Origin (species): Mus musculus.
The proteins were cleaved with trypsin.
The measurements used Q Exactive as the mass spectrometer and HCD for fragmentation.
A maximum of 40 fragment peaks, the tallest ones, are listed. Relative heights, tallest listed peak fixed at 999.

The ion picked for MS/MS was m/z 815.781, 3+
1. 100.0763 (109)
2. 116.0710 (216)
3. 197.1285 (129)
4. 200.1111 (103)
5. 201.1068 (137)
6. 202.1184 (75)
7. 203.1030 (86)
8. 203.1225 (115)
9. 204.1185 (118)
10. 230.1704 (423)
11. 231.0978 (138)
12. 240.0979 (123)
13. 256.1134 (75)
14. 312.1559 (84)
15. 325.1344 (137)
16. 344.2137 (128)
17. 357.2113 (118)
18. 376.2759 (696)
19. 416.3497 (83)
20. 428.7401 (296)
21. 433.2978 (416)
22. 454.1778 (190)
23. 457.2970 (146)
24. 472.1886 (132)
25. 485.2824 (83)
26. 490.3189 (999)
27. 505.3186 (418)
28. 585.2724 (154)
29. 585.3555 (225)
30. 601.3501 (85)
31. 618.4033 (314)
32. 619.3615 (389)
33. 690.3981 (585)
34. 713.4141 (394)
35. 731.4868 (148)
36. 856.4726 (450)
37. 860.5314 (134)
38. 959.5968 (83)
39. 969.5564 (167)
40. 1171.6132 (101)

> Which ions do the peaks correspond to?
internal TE-CO 203.1030
intact tag 230.1704
internal TE 231.0978
b1 344.2137
y1 376.2759
y2 433.2978
b2 457.2970
y3 490.3189
b3 585.3555
y4-H2O 601.3501
y4 619.3615
y5 690.3981
b4 713.4141
b5 856.4726
b6 969.5564
b8 1171.6132

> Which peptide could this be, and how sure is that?
[+229.1629]-NLQQE[+14.0157]ISDLTEQIAEGGK[+229.1629]
Est. probability: 0.90